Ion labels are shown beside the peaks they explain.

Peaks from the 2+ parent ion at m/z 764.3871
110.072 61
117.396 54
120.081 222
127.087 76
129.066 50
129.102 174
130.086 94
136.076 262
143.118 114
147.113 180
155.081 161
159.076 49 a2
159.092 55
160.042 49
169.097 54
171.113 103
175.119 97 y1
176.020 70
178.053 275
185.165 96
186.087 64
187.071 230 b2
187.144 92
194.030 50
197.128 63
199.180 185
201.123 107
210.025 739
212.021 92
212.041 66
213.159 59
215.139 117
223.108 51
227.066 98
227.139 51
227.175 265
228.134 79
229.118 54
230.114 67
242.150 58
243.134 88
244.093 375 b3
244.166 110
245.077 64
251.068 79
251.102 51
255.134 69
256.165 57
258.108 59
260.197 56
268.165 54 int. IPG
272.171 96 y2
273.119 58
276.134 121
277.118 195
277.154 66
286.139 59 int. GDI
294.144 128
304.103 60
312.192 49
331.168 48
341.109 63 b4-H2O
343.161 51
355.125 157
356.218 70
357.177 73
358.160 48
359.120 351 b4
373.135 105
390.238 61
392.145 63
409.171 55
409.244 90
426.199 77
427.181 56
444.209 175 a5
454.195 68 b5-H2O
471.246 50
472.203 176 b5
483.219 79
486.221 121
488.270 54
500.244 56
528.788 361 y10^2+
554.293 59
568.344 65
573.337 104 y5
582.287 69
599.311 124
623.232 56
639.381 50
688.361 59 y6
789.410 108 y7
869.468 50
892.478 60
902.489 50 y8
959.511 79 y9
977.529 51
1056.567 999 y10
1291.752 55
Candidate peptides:
  GEGDIPGLTDTTVPR (firm, 99%)
Mods: none | Calculated mass: 1526.7577 Da | Error: +1.3 ppm | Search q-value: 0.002 | Source protein: Small ribosomal subunit protein eS6 (PLOB_00009739, A0ABN8QSE2) | Taxon: Porites lobata | Stretches of unproven order: G1-E2, T11-V13

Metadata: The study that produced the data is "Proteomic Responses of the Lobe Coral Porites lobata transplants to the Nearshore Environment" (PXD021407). Species: Porites lobata. Conditions of this sample: material: coral fragment; extract: host S9 post-mitochondrial protein fraction, tryptic digest. Enzyme used for proteolysis: trypsin. The peptide ions were fragmented by HCD; the mass spectrometer was Q Exactive.